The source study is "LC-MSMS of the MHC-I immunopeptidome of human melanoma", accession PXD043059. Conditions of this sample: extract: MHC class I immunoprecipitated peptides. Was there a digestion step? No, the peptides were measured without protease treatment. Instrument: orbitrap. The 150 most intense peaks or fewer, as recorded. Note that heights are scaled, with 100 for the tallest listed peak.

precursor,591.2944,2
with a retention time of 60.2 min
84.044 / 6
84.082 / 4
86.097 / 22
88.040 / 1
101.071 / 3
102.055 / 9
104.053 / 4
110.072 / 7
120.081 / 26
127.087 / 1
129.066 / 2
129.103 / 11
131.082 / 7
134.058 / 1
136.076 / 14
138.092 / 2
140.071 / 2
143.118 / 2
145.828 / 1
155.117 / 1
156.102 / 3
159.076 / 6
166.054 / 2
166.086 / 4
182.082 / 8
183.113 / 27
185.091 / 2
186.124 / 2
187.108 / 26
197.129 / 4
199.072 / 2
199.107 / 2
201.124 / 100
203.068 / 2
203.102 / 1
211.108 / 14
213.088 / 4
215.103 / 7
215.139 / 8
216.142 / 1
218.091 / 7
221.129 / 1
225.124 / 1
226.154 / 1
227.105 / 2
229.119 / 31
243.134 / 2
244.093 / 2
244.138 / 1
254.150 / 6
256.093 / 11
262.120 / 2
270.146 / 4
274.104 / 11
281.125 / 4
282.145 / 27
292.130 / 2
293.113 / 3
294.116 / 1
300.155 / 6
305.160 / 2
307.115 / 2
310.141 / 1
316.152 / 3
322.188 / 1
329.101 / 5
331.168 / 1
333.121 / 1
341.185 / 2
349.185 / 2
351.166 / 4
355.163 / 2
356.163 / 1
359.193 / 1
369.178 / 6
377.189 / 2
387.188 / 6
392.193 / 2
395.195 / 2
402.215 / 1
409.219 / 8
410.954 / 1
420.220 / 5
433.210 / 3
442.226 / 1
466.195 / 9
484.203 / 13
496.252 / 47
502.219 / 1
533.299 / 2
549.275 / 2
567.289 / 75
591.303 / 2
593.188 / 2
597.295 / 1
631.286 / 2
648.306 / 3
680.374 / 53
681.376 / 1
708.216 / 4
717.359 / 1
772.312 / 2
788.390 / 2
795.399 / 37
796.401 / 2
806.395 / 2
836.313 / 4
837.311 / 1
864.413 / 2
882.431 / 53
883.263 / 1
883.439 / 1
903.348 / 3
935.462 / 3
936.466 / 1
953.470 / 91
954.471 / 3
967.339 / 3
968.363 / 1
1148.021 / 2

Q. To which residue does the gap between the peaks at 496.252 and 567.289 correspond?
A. The peaks are 71.037 apart, matching alanine (A) with residue mass 71.037.

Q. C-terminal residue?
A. The residue is phenylalanine (F).

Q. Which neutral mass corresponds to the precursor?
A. The m/z less the proton mass (1.00728), all multiplied by 2, is 1180.574 Da.

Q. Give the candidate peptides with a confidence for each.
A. EVASDLASSRF
Conf.: firm
Other contenders: none in contention

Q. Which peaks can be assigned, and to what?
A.
84.044	imm E-H2O
86.097	imm L/I
88.040	imm D
102.055	a1
120.081	imm F
131.082	int AS-CO
159.076	int AS
166.086	y1
201.124	a2
203.068	int SD
211.108	b2-H2O
229.119	b2
244.138	int SR
256.093	int ASD-H2O
274.104	int ASD
282.145	b3-H2O
300.155	b3
305.160	y2-NH3
316.152	int SDL
322.188	y2
359.193	a4
369.178	b4-H2O
387.188	b4
392.193	y3-NH3
409.219	y3
433.210	y8-NH3++
484.203	b5-H2O
496.252	y4
502.219	b5
549.275	y5-H2O
567.289	y5
597.295	b6-H2O
680.374	y6
681.376	y6 iso1
795.399	y7
796.401	y7 iso1
864.413	y8-H2O
882.431	y8
883.439	y8 iso1
935.462	y9-H2O
936.466	y9-H2O iso1
953.470	y9
954.471	y9 iso1

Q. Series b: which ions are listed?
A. b2, b3, b4 and b5.